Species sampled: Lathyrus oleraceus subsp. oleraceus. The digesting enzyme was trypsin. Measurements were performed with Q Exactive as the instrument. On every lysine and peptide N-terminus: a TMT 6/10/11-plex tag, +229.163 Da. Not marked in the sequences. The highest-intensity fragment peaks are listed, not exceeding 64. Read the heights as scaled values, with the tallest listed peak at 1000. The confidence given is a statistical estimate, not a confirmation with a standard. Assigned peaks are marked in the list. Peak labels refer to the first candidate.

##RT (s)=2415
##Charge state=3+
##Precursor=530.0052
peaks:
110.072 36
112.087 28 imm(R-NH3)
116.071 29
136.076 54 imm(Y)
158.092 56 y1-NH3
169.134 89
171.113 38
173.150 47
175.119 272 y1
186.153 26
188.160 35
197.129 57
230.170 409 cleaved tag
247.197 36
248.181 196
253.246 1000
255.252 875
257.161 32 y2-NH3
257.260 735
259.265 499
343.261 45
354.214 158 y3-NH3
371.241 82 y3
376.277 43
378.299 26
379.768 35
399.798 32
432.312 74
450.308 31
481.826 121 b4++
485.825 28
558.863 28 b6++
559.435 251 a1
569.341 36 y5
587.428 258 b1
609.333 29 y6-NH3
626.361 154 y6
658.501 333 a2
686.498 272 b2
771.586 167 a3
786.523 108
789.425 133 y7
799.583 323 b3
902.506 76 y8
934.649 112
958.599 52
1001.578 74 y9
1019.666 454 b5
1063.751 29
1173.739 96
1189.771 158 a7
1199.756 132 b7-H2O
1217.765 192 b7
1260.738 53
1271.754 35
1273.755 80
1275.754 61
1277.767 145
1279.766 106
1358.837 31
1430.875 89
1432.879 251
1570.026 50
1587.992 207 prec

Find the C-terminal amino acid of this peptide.
R, that is, arginine.

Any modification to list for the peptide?
No, none to report.

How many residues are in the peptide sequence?
10 residues long.

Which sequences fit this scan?
KVLYGPTPVR (very high)

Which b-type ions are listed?
b1, b2, b3, b4, b5, b6 and b7.

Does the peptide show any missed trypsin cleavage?
1, namely after K1.

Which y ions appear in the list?
y1, y3, y5, y6, y7, y8 and y9.